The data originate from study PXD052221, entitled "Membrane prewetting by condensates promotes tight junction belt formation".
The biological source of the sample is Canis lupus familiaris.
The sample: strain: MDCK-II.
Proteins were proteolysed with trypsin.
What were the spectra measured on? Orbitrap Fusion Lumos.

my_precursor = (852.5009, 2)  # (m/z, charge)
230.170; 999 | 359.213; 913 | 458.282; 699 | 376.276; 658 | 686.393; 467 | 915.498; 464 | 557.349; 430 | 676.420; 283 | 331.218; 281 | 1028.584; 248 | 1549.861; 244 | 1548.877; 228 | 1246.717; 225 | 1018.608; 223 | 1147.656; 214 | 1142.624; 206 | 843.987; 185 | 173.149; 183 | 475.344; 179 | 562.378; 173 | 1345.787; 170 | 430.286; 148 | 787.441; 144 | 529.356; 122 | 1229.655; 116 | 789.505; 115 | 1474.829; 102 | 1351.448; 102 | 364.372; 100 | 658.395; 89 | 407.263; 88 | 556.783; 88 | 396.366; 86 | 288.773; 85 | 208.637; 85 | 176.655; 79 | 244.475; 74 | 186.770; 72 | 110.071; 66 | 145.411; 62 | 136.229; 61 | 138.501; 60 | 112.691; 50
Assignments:
376.276 → y(1)
475.344 → y(2)
562.378 → y(3)
676.420 → y(4)
789.505 → y(5)
1018.608 → y(7)
1147.656 → y(8)
1246.717 → y(9)
1345.787 → y(10)
359.213 → b(1)
458.282 → b(2)
557.349 → b(3)
686.393 → b(4)
787.441 → b(5)
915.498 → b(6)
1028.584 → b(7)
1142.624 → b(8)
1229.655 → b(9)
331.218 → a(1)
430.286 → a(2)
529.356 → a(3)
658.395 → a(4)
843.987 → parent-NH3++
230.170 → whole tag
Top hit: (+229.16)-EVVETQINSVK(+229.16)
Estimated confidence: secure
Modified residues: a TMT 6/10/11-plex tag on the N-terminus and a TMT 6/10/11-plex tag on K11 | Formula: C69[13C]8H132N16[15N]2O24 | Calculated mass: 1702.9871 Da | Error: +0.1 ppm | Explained intensity: 80% | Bonds covered: 10 of 10 | Observed mass: 1702.987 Da